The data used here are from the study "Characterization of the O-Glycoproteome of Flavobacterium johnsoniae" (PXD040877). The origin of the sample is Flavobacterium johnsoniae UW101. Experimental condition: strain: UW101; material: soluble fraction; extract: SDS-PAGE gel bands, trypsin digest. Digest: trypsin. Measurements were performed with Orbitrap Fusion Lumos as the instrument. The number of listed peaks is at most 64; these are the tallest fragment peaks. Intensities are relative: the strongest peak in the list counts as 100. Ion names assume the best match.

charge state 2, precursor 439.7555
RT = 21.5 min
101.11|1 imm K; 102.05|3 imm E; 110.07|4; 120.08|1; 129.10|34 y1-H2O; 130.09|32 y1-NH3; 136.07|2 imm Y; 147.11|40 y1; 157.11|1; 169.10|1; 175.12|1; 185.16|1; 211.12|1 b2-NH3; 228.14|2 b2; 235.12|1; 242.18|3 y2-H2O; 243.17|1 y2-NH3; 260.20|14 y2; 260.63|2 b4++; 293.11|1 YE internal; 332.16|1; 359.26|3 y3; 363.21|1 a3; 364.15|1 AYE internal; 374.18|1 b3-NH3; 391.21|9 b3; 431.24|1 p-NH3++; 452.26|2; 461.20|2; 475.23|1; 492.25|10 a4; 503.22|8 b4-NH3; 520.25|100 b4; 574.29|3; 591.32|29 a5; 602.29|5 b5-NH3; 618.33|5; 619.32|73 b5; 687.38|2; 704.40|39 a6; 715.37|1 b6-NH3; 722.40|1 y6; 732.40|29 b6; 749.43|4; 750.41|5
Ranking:
- RAYEVLK [very strong, 99%]
Matched intensity: 93%; Measured neutral mass: 877.496 Da; Order not fixed by the main ion series: none